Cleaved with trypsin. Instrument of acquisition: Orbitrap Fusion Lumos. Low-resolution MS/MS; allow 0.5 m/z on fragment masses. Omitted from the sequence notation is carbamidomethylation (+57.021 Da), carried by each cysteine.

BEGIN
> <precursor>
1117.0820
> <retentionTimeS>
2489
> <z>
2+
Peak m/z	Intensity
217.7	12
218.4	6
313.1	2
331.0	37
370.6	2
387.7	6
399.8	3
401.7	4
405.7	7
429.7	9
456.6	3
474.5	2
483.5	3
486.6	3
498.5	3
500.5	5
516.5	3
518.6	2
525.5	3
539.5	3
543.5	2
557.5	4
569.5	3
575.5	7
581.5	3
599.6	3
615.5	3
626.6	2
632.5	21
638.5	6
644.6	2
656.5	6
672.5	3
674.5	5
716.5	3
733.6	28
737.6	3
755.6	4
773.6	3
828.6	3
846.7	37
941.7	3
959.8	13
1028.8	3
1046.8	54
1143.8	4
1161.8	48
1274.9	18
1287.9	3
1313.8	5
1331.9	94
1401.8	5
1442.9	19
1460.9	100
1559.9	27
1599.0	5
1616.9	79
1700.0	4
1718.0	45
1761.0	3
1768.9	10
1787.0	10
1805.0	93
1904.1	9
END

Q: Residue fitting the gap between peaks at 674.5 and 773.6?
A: A difference of 99.1 is observed; it matches valine (V), residue mass 99.1.

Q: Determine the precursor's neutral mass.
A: First m/z − 1.00728, then × 2: 2232.149 Da.

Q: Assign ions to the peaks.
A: 498.5 (b5-H2O) | 500.5 (y4-H2O) | 516.5 (b5) | 518.6 (y4) | 557.5 (y5-H2O) | 575.5 (y5) | 581.5 (y11++) | 599.6 (b6-H2O) | 615.5 (y6-NH3) | 632.5 (y6) | 656.5 (b7-H2O) | 674.5 (b7) | 716.5 (y7-NH3) | 733.6 (y7) | 755.6 (b8-H2O) | 773.6 (b8) | 828.6 (y8-H2O) | 846.7 (y8) | 959.8 (y9 or b10) | 1028.8 (y10-H2O) | 1046.8 (y10) | 1143.8 (y11-H2O) | 1161.8 (y11) | 1274.9 (y12) | 1313.8 (y13-H2O) | 1331.9 (y13) | 1442.9 (y14-H2O) | 1460.9 (y14) | 1559.9 (y15) | 1599.0 (y16-H2O) | 1616.9 (y16) | 1718.0 (y17) | 1787.0 (y18-H2O) | 1805.0 (y18) | 1904.1 (y19)

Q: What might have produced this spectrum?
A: SELVSTGVEGLDSILTGGITER, probability 0.99

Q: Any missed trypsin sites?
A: Missed cleavages: none.

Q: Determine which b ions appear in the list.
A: b5, b7 and b8.